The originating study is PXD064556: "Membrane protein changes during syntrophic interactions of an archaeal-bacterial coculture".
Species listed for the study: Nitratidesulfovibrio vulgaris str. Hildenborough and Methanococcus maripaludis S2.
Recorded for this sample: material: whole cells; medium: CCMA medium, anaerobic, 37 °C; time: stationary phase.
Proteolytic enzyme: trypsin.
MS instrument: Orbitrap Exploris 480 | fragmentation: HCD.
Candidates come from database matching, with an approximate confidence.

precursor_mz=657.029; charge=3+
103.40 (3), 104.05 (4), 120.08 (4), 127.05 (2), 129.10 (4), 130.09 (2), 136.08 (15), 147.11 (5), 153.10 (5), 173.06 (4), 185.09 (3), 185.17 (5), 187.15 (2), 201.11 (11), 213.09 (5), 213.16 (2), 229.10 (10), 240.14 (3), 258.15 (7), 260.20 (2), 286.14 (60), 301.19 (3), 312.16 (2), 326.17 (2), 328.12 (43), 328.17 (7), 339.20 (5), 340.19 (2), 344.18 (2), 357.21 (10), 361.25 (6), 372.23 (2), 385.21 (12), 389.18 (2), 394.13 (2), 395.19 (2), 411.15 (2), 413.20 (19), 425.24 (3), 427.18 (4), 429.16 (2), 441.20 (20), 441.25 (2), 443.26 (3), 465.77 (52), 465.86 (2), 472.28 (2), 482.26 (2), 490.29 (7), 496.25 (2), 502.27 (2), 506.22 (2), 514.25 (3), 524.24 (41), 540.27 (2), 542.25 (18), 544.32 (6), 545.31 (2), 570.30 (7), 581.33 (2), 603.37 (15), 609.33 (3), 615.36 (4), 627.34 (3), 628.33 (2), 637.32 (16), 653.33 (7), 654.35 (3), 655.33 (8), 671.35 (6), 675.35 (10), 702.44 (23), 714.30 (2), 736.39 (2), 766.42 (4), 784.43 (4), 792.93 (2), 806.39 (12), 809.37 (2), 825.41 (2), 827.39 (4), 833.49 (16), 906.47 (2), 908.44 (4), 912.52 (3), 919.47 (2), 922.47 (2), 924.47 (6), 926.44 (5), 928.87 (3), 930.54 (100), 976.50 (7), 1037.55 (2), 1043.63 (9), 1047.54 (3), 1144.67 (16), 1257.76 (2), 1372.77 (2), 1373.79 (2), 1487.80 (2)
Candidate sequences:
- GDLVPDDITIPMVLETLK - 99%
Molecular formula: C88H149N19O29S | Explained intensity: 69% | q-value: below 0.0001 | Stretches of unproven order: G1-D2
Matched peaks:
- Imm-M, 104.05
- y1-H2O, 129.10
- y1-NH3, 130.09
- y1, 147.11
- b2, 173.06
- int(PD-CO), 185.09
- int(LV-CO), 185.17
- int(PM-CO), 201.11
- int(PD), 213.09
- int(LV), 213.16
- int(PM), 229.10
- a3, 258.15
- y2, 260.20
- b3, 286.14
- int(VPD), 312.16
- int(LET-H2O), 326.17
- int(PDD), 328.12
- int(PMV), 328.17
- int(LET), 344.18
- a4, 357.21
- y3, 361.25
- b4, 385.21
- int(DLVP), 425.24
- int(VPDD), 427.18
- int(PDDI), 441.20
- y8 2+, 465.77
- y4-H2O, 472.28
- b5, 482.26
- y4, 490.29
- int(PDDIT), 542.25
- int(PMVLE), 570.30
- y5, 603.37
- int(PDDITI), 655.33
- int(PMVLET), 671.35
- y6, 702.44
- y14-NH3 2+, 784.43
- y14 2+, 792.93
- b8, 825.41
- y7, 833.49
- b9-H2O, 908.44
- y8-H2O, 912.52
- b9, 926.44
- y8, 930.54
- y9, 1043.63
- y10, 1144.67
- y11, 1257.76
- y13, 1487.80
Likely co-fragmented peptide: GSPFSGILYAGLMMTAAGPK (3+, m/z 657.01): y3 301.19, y4 372.23, b4 389.18, y7 675.35, y8 806.39, b9 922.47, y10 976.50, y11 1047.54